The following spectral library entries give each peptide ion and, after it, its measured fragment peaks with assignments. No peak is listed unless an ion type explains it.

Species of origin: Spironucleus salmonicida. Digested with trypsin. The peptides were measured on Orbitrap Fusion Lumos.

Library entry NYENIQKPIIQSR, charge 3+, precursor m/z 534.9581
136.076	17	imm Y
242.150	7	int(IQ)
244.092	8	int(EN)
250.118	32	a(2)
278.113	8	b(2)
357.218	7	y(6)²⁺
390.210	10	y(3)
407.156	6	b(3)
421.266	5	y(7)²⁺
476.290	2	y(8)-H2O²⁺
476.785	6	y(8)-NH3²⁺
503.294	15	y(4)
598.859	10	y(10)²⁺
616.378	8	y(5)
654.374	7	y(11)-H2O²⁺
663.379	19	y(11)²⁺
713.430	100	y(6)
841.525	16	y(7)
969.587	13	y(8)
Posterior probability: 0.99

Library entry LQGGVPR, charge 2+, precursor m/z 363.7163
158.092	1	y(1)-NH3
175.119	3	y(1)
225.122	5	b(2)-NH3
242.149	4	b(2)
255.144	17	y(2)-NH3
272.171	18	y(2)
428.259	6	y(4)
485.281	100	y(5)
552.312	4	b(6)
596.313	24	y(6)-NH3
613.339	18	y(6)
Posterior probability: 0.99

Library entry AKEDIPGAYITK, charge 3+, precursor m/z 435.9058
129.102	48	y(1)-H2O
136.075	27	imm Y
147.112	11	y(1)
200.138	22	b(2)
226.118	14	int(PGA)
248.159	30	y(2)
292.127	11	int(GAY)
329.180	22	b(3)
361.243	29	y(3)
375.212	68	y(7)²⁺
389.180	32	int(PGAY)
444.207	61	b(4)
486.253	11	int(KEDI)
502.263	12	int(PGAYI)
524.303	14	y(4)
529.295	12	a(5)
557.290	36	b(5)
652.362	100	y(6)
749.415	55	y(7)
Posterior probability: 0.99

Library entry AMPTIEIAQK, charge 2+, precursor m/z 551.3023
129.102	7	y(1)-H2O
147.112	8	y(1)
171.112	23	int(PT-CO)
175.089	29	a(2)
181.096	10	int(PT-H2O)
199.107	22	int(PT)
203.084	8	b(2)
243.133	8	int(IE)
258.143	8	y(2)-NH3
275.170	9	y(2)
294.180	9	int(PTI-H2O)
312.190	6	int(PTI)
344.180	5	int(TIE)
346.208	20	y(3)
441.233	28	int(PTIE)
450.262	87	y(8)²⁺
459.291	22	y(4)
554.317	15	int(PTIEI)
588.333	30	y(5)
625.350	14	int(PTIEIA)
701.416	81	y(6)
785.439	6	y(7)-NH3
802.464	100	y(7)
881.507	6	y(8)-H2O
899.516	99	y(8)
Posterior probability: 0.99